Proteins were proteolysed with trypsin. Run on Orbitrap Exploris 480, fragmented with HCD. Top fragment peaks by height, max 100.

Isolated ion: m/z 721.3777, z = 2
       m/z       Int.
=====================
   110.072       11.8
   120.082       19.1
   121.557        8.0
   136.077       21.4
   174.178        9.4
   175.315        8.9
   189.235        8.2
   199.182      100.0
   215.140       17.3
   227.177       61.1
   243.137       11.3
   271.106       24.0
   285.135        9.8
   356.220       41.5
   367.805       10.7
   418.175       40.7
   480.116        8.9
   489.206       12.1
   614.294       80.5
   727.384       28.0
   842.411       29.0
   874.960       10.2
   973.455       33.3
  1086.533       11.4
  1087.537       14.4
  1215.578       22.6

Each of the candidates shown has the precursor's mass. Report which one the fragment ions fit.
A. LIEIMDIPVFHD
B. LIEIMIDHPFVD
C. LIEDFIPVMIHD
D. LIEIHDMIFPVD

LIEIMDIPVFHD, choice A.

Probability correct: 99%
Peaks accounted for:
110.072 immonium H
120.082 immonium F
199.182 a2
215.140 IE-CO internal
227.177 b2
243.137 IE internal
271.106 y2
285.135 FH internal
356.220 b3
418.175 y3
489.206 EIMD internal
614.294 y5
727.384 y6
842.411 y7
973.455 y8
1086.533 y9
1087.537 y9 iso1
1215.578 y10